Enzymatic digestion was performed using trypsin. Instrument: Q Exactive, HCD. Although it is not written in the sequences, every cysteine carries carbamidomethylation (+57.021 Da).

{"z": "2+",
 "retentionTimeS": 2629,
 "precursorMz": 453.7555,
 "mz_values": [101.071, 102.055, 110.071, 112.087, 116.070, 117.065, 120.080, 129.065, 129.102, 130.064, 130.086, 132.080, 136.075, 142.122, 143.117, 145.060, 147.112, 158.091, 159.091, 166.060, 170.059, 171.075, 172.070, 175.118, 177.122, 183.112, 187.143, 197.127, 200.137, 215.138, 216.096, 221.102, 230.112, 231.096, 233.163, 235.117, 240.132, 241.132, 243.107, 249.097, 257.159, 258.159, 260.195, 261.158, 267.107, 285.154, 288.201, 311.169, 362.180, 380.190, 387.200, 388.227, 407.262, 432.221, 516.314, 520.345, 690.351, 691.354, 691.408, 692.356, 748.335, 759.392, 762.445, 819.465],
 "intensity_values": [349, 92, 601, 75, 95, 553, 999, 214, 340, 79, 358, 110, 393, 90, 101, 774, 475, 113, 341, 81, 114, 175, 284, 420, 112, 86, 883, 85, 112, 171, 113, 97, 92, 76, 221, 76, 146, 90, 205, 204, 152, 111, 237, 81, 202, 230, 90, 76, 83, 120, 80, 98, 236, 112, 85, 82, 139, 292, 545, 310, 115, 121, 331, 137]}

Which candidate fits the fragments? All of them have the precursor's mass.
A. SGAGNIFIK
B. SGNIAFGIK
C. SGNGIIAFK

Option A. Series b and y, matched ions: 9 for A, 5 for B and 4 for C.

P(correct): 99%
Labelled peaks:
120.080,immonium F
145.060,b2
117.065,a2
691.408,y6
147.112,y1
130.086,y1-17
129.102,y1-18
762.445,y7
260.195,y2
407.262,y3
285.154,internal GNI
243.107,internal AGN
819.465,y8
216.096,b3
432.221,internal GNIF
520.345,y4